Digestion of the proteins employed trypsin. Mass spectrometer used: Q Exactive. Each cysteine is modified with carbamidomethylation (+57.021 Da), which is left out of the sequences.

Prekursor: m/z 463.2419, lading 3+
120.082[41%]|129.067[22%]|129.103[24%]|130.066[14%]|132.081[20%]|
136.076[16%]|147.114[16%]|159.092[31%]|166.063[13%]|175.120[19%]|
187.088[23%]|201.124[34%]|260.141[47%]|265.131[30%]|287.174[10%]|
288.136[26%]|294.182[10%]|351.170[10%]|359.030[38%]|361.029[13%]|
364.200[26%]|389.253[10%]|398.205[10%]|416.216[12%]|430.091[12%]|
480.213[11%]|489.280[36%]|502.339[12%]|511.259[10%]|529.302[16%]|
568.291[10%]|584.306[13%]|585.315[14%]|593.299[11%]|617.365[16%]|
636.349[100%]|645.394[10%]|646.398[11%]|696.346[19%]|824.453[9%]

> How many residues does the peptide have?
Number of residues: 12.

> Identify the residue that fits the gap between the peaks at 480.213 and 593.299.
The spacing of 113.086 matches leucine or isoleucine (L/I), whose residue mass is 113.084.

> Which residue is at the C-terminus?
Lysine (K).

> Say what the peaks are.
120.082: Imm-F | 265.131: b2 | 364.200: b3 | 129.103: y1-H2O | 696.346: b6 | 529.302: y5-CH4SO | 147.114: y1 | 166.063: b1 | 416.216: y4-CH4SO | 480.213: y4 | 593.299: y5 | 351.170: y3 | 398.205: b7^2+ | 511.259: b4 | 287.174: y3-CH4SO | 568.291: b5

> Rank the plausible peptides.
{"[Formyl]-HVVFGQVIEGM[Oxidation]K": "highly likely, 90%"}

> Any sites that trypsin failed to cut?
No site was missed.

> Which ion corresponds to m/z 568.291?
The signal at m/z 568.291 corresponds to b5, namely the first 5 residues (HVVFG), charge 1+.